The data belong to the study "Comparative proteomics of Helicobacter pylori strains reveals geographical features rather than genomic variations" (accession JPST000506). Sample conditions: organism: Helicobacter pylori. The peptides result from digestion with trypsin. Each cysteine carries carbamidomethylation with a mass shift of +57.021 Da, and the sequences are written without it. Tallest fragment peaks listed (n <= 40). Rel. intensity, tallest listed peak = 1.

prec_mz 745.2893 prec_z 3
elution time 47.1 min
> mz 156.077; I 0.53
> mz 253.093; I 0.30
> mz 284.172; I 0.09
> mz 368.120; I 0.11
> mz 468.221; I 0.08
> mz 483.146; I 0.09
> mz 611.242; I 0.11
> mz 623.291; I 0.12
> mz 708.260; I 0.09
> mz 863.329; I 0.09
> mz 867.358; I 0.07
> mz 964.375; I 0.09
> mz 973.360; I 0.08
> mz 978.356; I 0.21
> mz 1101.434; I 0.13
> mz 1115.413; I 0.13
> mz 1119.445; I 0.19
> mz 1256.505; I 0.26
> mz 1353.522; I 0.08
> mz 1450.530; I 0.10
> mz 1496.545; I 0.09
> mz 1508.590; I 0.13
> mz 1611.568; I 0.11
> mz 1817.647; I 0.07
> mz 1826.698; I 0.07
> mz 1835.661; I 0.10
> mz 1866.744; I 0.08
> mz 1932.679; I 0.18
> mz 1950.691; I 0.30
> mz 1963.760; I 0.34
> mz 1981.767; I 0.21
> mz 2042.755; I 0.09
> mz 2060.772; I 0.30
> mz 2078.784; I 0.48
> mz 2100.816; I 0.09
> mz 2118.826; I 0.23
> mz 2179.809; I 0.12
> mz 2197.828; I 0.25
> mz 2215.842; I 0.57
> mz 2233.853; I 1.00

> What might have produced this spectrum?
1. DHDDKDHDHHDEDHSDKH (99%)

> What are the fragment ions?
156.08 -> y1+ +H, 284.17 -> y2+ +K, 623.29 -> y5+ +HSD, 867.36 -> y7+ +ED, 1119.45 -> y9+ +HD, 1256.51 -> y10+ +H, 1508.59 -> y12+ +HD, 1866.74 -> y15+ +DKD, 1981.77 -> y16+ +D, 2118.83 -> y17+ +H, 253.09 -> b2+ +DH, 368.12 -> b3+ +D, 483.15 -> b4+ +D, 611.24 -> b5+ +K, 863.33 -> b7+ +DH, 978.36 -> b8+ +D, 1115.41 -> b9+ +H, 1496.55 -> b12+ +HDE, 1611.57 -> b13+ +D, 1835.66 -> b15+ +HS, 1950.69 -> b16+ +D, 2078.78 -> b17+ +K, 468.22 -> y4-H2O+, 964.38 -> y8-H2O+, 1101.43 -> y9-H2O+, 1353.52 -> y11-H2O+, 1963.76 -> y16-H2O+, 2100.82 -> y17-H2O+, 708.26 -> b6-H2O+, 1817.65 -> b15-H2O+, 1932.68 -> b16-H2O+, 2060.77 -> b17-H2O+, 2233.85 -> parent+

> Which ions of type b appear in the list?
b2, b3, b4, b5, b7, b8, b9, b12, b13, b15, b16 and b17.

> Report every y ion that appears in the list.
y1, y2, y5, y7, y9, y10, y12, y15, y16 and y17.

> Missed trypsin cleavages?
2 left uncut: after K5 and K17.